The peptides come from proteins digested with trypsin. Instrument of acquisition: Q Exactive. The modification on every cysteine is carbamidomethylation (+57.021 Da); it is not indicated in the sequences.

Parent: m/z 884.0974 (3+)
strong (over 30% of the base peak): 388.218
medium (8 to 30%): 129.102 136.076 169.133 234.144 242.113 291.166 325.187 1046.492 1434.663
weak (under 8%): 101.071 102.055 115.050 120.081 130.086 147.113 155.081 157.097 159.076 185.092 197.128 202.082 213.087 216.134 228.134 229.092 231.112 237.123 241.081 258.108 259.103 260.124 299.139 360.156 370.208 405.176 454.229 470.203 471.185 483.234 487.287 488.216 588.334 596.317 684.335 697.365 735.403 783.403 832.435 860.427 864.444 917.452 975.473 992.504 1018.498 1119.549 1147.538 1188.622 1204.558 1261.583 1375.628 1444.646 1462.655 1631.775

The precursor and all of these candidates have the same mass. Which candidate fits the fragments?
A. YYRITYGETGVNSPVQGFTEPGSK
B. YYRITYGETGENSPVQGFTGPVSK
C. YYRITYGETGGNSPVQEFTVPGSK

Candidate C, YYRITYGETGGNSPVQEFTVPGSK. Matches among the b and y ions: 12 for A, 13 for B and 21 for C.

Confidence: 99%
Annotation: 101.071 [immonium Q]; 102.055 [immonium E]; 115.050 [internal GG]; 120.081 [immonium F]; 129.102 [y1-H2O]; 130.086 [y1-NH3]; 136.076 [immonium Y]; 147.113 [y1]; 155.081 [internal PG]; 157.097 [internal SP-CO]; 159.076 [internal TG]; 169.133 [internal PV-CO]; 185.092 [internal SP]; 197.128 [internal PV]; 202.082 [internal NS]; 216.134 [y2-H2O]; 228.134 [internal VQ]; 229.092 [internal GGN]; 234.144 [y2]; 242.113 [internal PGS]; 258.108 [internal QE]; 259.103 [internal GNS]; 291.166 [y3]; 299.139 [a2]; 325.187 [internal PVQ]; 370.208 [y4-H2O]; 388.218 [y4]; 405.176 [internal QEF]; 454.229 [internal PVQE]; 483.234 [b3]; 487.287 [y5]; 588.334 [y6]; 596.317 [b4]; 697.365 [b5]; 735.403 [y7]; 832.435 [a6]; 860.427 [b6]; 864.444 [y8]; 917.452 [b7]; 975.473 [y9-NH3]; 992.504 [y9]; 1018.498 [a8]; 1046.492 [b8]; 1119.549 [a9]; 1147.538 [b9]; 1188.622 [y11]; 1204.558 [b10]; 1261.583 [b11]; 1375.628 [b12]; 1434.663 [a13]; 1444.646 [b13-H2O]; 1462.655 [b13]